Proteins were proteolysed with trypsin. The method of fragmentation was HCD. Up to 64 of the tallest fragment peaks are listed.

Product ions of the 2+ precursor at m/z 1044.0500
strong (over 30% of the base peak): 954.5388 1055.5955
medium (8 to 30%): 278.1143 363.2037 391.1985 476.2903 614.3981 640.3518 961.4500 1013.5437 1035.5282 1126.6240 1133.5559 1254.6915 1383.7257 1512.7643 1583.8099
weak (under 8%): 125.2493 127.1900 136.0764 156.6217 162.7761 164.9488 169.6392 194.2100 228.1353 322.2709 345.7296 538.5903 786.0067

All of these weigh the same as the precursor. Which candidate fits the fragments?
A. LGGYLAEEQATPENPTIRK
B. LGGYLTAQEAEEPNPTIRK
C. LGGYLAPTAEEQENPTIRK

A, peptide LGGYLAEEQATPENPTIRK. For the b and y ions, the match counts are 12 for A, 6 for B and 5 for C.

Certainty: very high, 99%
Assigned peaks: 136.08 imm(Y), 228.14 b3, 278.11 int GGY, 363.20 a4, 391.20 b4, 614.40 y5, 954.54 y8, 961.45 b9, 1035.53 precursor-NH3++, 1055.60 y9, 1126.62 y10, 1133.56 b11, 1254.69 y11, 1383.73 y12, 1512.76 y13, 1583.81 y14